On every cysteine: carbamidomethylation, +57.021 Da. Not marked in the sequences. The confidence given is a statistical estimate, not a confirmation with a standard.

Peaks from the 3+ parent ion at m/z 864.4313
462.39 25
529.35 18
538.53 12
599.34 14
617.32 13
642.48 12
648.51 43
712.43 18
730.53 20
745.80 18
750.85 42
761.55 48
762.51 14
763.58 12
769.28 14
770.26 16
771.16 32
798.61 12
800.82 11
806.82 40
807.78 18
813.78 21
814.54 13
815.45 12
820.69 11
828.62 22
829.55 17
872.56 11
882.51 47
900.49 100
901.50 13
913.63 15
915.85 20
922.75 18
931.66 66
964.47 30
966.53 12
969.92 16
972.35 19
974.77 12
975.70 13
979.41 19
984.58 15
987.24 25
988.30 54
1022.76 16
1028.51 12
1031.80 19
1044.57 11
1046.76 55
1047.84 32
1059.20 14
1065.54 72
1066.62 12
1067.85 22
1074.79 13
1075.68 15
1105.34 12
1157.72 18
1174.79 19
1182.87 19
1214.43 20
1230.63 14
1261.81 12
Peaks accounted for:
y4	462.39
y5 +W	648.51
y6 +L	761.55
y9 +GEV	1046.76
y10 +Q	1174.79
y11 +S	1261.81
y17^2+	931.66
y18^2+ +L	988.30
b6	617.32
b7 +L	730.53
b9 +GI	900.49
b20^2+	1065.54
b6-H2O	599.34
b7-H2O	712.43
b9-H2O	882.51
y10-NH3 or b22-H2O^2+	1157.72
y6 13C	762.51
b9 13C	901.50
y9 13C	1047.84
Putative IDs:
1. TEGETVLGISNN[+0.9840]NSQGEVLWTTIK	very weak, 30%
2. TEGETVLGISNNN[+0.9840]SQGEVLWTTIK	very weak, 30%
3. TEGETVLGISN[+0.9840]NNSQGEVLWTTIK	very weak, 25%
Neutral mass: 2590.272 Da

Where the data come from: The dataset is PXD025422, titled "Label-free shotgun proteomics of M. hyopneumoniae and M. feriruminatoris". Organisms in this study: Mesomycoplasma hyopneumoniae 232 and Mycoplasma feriruminatoris. The sample: strain: 232; material: cells; medium: Hayflick medium without glucose with 0.5% sodium pyruvate; time: 48 h growth. The proteins underwent trypsin digestion. Fragmentation by CID; spectra measured on LTQ Orbitrap Velos. MS2 resolution: low (0.5 m/z tolerance).